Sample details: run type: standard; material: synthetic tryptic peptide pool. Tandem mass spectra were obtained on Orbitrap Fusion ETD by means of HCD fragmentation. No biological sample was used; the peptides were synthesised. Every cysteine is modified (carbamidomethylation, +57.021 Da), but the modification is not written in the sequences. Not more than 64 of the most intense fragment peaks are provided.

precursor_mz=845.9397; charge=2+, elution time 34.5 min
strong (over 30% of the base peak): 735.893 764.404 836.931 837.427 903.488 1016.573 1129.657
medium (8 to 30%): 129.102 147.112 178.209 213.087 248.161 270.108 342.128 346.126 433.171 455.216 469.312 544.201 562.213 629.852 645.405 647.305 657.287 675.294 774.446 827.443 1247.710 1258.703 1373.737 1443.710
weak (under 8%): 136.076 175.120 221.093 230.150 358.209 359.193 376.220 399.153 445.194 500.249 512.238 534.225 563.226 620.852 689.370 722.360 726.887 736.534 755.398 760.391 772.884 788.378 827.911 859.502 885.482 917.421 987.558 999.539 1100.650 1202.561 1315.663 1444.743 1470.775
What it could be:
1. YGPDEIIEERIQTK: 99%
Calculated mass: 1689.8574 Da
Mass error: +4.4 ppm
Explained intensity: 88%
Cleavages seen: 13 of 13
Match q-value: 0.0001
Order taken from the database: none
Fragment assignments: {"129.102": "y1-18", "136.076": "imm. Y", "147.112": "y1", "213.087": "int PD", "221.093": "b2", "230.150": "y2-18", "248.161": "y2", "270.108": "int GPD", "342.128": "int PDE", "358.209": "y3-18", "359.193": "y3-17", "376.220": "y3", "399.153": "int GPDE", "433.171": "b4", "455.216": "int PDEI", "534.225": "a5", "544.201": "b5-18", "562.213": "b5", "563.226": "b5 13C", "620.852": "y10-18(2+)", "629.852": "y10(2+)", "645.405": "y5", "647.305": "a6", "657.287": "b6-18", "675.294": "b6", "722.360": "b12(2+)", "726.887": "y12-18(2+)", "735.893": "y12(2+)", "755.398": "y13-18(2+)", "760.391": "a7", "764.404": "y13(2+)", "772.884": "b13(2+)", "774.446": "y6", "788.378": "b7", "836.931": "parent-18(2+)", "837.427": "parent-17(2+)", "885.482": "y7-18", "903.488": "y7", "917.421": "b8", "999.539": "y8-17", "1016.573": "y8", "1129.657": "y9", "1202.561": "b10", "1258.703": "y10", "1315.663": "b11", "1373.737": "y11", "1443.710": "b12", "1470.775": "y12"}
Another precursor seems to contribute: SEEVFLQVQYPPKK, 2+, precursor 846.45. Ions: b3 346.126, b4 445.194, y4 469.312, y7 859.502, y8 987.558, y9 1100.650, y10 1247.710